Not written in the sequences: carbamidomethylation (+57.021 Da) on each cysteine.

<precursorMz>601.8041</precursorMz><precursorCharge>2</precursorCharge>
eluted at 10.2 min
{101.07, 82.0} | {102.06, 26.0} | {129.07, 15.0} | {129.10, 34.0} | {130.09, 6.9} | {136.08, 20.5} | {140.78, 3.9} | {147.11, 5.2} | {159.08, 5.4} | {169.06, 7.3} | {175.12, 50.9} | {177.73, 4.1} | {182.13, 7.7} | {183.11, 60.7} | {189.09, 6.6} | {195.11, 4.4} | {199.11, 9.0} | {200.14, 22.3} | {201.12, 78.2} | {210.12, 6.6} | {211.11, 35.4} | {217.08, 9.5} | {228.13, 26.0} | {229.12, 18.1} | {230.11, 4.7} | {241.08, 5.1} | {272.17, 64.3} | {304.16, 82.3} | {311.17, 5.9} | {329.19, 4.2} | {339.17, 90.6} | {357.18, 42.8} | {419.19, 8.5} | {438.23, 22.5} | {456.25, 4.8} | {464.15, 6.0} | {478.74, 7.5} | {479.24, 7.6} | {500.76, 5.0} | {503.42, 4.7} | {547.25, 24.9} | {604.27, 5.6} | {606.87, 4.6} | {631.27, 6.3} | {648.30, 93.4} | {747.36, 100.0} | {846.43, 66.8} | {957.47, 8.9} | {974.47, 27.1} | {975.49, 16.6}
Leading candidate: Q(deam)VQVVTQDER (uncertain); QVQ(deam)VVTQDER (uncertain)
Taxon: Homo sapiens
Peak annotations for the first candidate: 175.12 (y1), 304.16 (y2), 419.19 (y3), 547.25 (y4), 648.30 (y5), 747.36 (y6), 846.43 (y7), 229.12 (b2), 357.18 (b3), 456.25 (b4), 631.27 (y5-NH3), 957.47 (y8-NH3), 478.74 (y8-H2O++), 211.11 (b2-H2O), 339.17 (b3-H2O), 438.23 (b4-H2O), 102.06 (a1), 201.12 (a2), 200.14 (int VQ-CO), 228.13 (int VQ), 230.11 (int TQ), 101.07 (Q immonium), 479.24 (y8-H2O++ isotope)

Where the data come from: The sample material stems from Homo sapiens. Brain homogenized in SDS buffer, ultracentrifuged; pellet solubilized in formic acid; reduced, alkylated, trypsin digested; ERLIC (amine column) fractionation into ~26 fractions; nano C18 LC on Q Exactive, data-dependent HCD top10. Fragmentation technique: HCD.